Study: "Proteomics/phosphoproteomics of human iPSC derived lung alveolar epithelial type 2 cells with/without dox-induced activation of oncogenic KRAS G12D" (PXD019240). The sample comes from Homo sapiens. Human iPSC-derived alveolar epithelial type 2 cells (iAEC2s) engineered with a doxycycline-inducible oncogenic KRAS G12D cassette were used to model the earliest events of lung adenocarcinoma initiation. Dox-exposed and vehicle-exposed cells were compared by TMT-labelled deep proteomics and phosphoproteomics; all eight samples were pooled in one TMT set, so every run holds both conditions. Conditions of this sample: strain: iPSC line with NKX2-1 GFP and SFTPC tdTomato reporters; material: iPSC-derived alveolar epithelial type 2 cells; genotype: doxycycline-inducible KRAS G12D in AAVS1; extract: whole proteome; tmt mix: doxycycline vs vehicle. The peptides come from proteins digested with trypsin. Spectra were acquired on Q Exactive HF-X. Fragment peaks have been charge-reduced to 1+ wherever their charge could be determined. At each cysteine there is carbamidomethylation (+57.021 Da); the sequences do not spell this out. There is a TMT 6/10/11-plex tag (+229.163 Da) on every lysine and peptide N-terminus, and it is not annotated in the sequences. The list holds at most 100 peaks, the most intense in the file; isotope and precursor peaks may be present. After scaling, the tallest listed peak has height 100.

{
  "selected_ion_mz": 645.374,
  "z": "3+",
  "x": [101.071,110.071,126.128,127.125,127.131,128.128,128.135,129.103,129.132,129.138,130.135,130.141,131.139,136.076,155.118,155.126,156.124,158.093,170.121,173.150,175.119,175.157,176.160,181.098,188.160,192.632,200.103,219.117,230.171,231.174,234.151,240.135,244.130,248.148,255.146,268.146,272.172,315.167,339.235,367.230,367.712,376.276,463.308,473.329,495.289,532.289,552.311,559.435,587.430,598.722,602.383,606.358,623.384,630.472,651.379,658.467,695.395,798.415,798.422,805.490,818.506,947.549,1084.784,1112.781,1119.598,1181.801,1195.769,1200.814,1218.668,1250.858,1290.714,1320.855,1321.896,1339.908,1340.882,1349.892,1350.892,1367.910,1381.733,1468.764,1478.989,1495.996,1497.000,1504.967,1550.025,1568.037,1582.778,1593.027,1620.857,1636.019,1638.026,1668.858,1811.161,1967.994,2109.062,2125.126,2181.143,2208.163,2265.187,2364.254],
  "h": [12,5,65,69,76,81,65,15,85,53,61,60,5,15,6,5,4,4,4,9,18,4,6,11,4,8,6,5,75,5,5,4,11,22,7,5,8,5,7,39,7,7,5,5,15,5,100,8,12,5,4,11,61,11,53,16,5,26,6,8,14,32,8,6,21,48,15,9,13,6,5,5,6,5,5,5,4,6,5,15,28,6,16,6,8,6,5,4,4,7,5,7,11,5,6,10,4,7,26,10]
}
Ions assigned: 376.276 y1+; 367.712 y5++; 367.230 b1+; 495.289 b3+; 248.148 b3++; 339.235 a1+; 101.071 Imm-Q; 110.071 Imm-H; 230.171 tag ion; 126.128 reporter ion; 127.125 reporter ion; 127.131 reporter ion; 128.128 reporter ion; 128.135 reporter ion; 129.132 reporter ion; 129.138 reporter ion; 130.135 reporter ion; 130.141 reporter ion; 131.139 reporter ion; 231.174 tag ion isotope
Putative IDs:
#1 HAGHTLLQIPM[+15.9949]GGK (prob. 0.75)
Precursor neutral mass: 1933.100 Da